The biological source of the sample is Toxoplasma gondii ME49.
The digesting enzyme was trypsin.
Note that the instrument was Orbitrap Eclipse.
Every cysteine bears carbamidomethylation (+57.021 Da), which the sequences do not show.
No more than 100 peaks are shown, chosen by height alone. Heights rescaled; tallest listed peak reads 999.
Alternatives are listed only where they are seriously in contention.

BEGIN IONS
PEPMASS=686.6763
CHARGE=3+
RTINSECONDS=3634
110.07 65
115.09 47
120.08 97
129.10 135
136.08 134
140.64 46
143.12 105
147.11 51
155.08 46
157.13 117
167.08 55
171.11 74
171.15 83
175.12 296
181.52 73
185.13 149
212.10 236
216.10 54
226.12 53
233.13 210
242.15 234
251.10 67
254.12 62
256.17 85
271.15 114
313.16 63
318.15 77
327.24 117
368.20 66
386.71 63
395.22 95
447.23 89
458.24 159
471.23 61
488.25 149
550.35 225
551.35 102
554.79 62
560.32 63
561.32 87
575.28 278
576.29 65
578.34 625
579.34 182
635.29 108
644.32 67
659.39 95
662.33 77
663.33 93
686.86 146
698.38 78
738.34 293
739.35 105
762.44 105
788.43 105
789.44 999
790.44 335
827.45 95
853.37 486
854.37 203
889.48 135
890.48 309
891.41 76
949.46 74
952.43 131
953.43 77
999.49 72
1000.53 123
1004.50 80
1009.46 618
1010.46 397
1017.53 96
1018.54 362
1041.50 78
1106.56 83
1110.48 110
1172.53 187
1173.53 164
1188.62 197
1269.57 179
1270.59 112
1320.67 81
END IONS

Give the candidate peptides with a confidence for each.
NRPPIPNPYGVDYSPTDR [0.99]

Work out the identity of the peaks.
136.08 = Imm-Y; 175.12 = y1; 212.10 = int PN; 233.13 = b4^2; 251.10 = int YS; 254.12 = b2-NH3; 271.15 = b2; 318.15 = int PYG; 368.20 = b3; 386.71 = b7-NH3^2; 395.22 = b7^2; 471.23 = y4-NH3; 488.25 = y4; 550.35 = a5; 551.35 = a5 M+1; 561.32 = b5-NH3; 575.28 = y5; 576.29 = y5 M+1; 578.34 = b5; 579.34 = b5 M+1; 635.29 = y11^2; 738.34 = y6; 739.35 = y6 M+1; 789.44 = b7; 790.44 = b7 M+1; 853.37 = y7; 854.37 = y7 M+1; 952.43 = y8; 953.43 = y8 M+1; 1009.46 = y9; 1010.46 = y9 M+1; 1106.56 = b10; 1172.53 = y10; 1173.53 = y10 M+1; 1188.62 = b11-NH3; 1269.57 = y11; 1320.67 = b12
Likely co-fragmented peptide: LAGIQTEVLTGNR (2+, m/z 686.38): 185.13 = b2; 242.15 = b3; 447.23 = y4; 560.32 = y5; 788.43 = y7; 889.48 = y8; 1017.53 = y9